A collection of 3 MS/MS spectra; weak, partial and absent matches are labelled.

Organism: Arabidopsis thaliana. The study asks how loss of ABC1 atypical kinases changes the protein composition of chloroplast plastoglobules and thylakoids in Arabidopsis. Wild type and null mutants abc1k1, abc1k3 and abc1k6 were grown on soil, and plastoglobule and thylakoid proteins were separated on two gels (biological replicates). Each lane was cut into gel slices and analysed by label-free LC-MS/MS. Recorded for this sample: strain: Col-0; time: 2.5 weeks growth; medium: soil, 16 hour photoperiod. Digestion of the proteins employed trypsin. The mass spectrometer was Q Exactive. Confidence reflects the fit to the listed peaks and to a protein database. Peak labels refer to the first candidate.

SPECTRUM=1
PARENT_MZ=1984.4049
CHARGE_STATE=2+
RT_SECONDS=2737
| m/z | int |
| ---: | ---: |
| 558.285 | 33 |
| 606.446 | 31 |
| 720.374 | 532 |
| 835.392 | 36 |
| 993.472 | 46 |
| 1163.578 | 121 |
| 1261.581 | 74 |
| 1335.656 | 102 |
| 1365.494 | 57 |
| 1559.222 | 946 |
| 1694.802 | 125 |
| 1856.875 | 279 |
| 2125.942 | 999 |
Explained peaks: y6 (720.374) | y7 (835.392) | y9 (993.472) | y11 (1163.578) | y13 (1335.656) | y17 (1856.875) | y20 (2125.942) | y29++ (1559.222)
Suggested sequence: YLGPFSGEPPSYLTGEFPGDYGWDTAGLSADPETFAR
Estimated probability: 60%
Alternatives: none close

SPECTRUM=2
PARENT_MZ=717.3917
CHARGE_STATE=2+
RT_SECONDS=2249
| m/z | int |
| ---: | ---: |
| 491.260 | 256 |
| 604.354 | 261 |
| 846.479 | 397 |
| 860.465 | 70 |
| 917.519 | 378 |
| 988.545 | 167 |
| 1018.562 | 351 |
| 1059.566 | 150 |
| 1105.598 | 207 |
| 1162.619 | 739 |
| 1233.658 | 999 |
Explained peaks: y5 (604.354) | y7 (846.479) | y8 (917.519) | y9 (1018.562) | y10 (1105.598) | y11 (1162.619) | y12 (1233.658)
Suggested sequence: SIAGSTAEILC[+71.0371]GLK
Estimated probability: 90%
Alternatives: none close

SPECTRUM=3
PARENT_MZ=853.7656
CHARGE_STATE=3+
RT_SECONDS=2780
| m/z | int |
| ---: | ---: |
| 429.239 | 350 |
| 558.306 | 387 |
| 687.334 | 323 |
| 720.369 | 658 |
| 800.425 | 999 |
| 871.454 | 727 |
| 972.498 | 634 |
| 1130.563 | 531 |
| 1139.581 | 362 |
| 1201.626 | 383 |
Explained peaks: y5 (429.239) | y7 (687.334) | y8 (800.425) | y9 (871.454) | y10 (972.498) | y12 (1130.563) | y13 (1201.626)
Suggested sequence: YSGISYADLFQLASATAIEEAGGPK
Estimated probability: 90%
Alternatives: none close